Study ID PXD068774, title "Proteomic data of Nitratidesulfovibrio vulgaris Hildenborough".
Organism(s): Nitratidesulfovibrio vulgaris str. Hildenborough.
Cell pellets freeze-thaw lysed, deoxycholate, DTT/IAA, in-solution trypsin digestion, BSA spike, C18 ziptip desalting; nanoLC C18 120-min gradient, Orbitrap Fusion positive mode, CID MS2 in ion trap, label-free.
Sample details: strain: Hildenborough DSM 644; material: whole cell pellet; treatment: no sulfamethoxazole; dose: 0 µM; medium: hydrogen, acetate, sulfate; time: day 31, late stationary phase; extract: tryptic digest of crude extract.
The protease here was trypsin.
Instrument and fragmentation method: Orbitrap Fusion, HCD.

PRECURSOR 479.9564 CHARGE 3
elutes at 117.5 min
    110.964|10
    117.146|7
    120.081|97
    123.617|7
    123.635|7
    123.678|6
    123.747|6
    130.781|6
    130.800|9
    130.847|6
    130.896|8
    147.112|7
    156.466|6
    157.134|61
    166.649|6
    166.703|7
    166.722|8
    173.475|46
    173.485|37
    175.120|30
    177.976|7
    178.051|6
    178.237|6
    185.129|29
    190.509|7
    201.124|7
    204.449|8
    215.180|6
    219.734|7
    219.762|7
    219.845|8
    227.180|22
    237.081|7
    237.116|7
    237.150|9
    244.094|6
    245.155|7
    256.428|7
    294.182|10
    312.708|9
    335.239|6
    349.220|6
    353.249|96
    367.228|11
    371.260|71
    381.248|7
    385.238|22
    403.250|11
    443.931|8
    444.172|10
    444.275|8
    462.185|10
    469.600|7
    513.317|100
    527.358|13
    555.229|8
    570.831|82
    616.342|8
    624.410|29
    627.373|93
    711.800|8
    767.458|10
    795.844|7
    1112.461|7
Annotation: {"175.120": "y1", "513.317": "y10²⁺", "570.831": "y11²⁺", "627.373": "y12²⁺", "185.129": "b2", "767.458": "y7-NH3", "157.134": "a2", "244.094": "int(DGA)"}
Shortlist:
1) ALLDGALSVGRPLR	90%
Elemental formula: C63H112N20O18
Calculated mass: 1436.8463 Da
Precursor mass error: +0.7 ppm
Explained intensity: 34%
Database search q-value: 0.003
Neutral mass: 1436.847 Da
Stretches of unproven order: A1-L2, G5-L13